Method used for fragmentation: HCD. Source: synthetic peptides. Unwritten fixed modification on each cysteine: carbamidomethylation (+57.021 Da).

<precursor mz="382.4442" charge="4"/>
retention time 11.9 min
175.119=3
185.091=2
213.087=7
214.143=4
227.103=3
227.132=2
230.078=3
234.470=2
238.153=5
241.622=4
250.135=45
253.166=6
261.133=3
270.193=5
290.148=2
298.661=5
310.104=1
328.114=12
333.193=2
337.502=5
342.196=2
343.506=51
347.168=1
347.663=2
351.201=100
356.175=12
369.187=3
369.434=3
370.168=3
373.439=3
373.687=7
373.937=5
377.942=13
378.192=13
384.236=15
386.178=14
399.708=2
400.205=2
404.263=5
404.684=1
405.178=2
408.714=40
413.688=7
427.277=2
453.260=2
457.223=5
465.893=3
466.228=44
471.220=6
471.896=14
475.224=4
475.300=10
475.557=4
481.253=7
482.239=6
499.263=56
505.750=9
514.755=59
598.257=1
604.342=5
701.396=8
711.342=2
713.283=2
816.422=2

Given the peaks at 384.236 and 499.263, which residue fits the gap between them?
A difference of 115.027 is observed; it matches aspartate (D), residue mass 115.027.

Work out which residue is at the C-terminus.
R = arginine.

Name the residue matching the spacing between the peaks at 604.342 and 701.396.
The residue mass of proline (P) is 97.053, which matches the gap of 97.054.

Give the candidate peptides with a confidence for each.
IRNDPDDPEATKR [secure, 99%]

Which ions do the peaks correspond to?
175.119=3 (y1+)
185.091=2 (int DP-CO)
213.087=7 (int DP)
214.143=4 (?)
227.103=3 (int PE)
227.132=2 (?)
230.078=3 (int ND)
234.470=2 (y6+++)
238.153=5 (y4++)
241.622=4 (b4-NH3++)
250.135=45 (b4++)
253.166=6 (b2-NH3+)
261.133=3 (?)
270.193=5 (b2+)
290.148=2 (b5-NH3++)
298.661=5 (b5++)
310.104=1 (?)
328.114=12 (int DPD)
333.193=2 (?)
337.502=5 (?)
342.196=2 (y6-H2O++)
343.506=51 (y9+++)
347.168=1 (b6-H2O++)
347.663=2 (b6-NH3++)
351.201=100 (y6++)
356.175=12 (b6++)
369.187=3 (?)
369.434=3 (?)
370.168=3 (?)
373.439=3 (?)
373.687=7 (?)
373.937=5 (?)
377.942=13 (precursor-H2O++++)
378.192=13 (precursor-NH3++++)
384.236=15 (b3+)
386.178=14 (int RND)
399.708=2 (y7-H2O++)
400.205=2 (y7-NH3++)
404.263=5 (y3+)
404.684=1 (b7-H2O++)
405.178=2 (b7-NH3++)
408.714=40 (y7++)
413.688=7 (b7++)
427.277=2 (?)
453.260=2 (?)
457.223=5 (y8-H2O++)
465.893=3 (?)
466.228=44 (y8++)
471.220=6 (?)
471.896=14 (y12+++)
475.224=4 (?)
475.300=10 (y4+)
475.557=4 (?)
481.253=7 (b4-H2O+)
482.239=6 (b4-NH3+)
499.263=56 (b4+)
505.750=9 (y9-H2O++)
514.755=59 (y9++)
598.257=1 (?)
604.342=5 (y5+)
701.396=8 (y6+)
711.342=2 (b6+)
713.283=2 (?)
816.422=2 (y7+)

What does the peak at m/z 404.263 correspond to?
Identity of m/z 404.263: y3+ - the last 3 residues (TKR), charge 1+.

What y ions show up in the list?
y1, y3, y4, y5, y6, y7, y8, y9 and y12.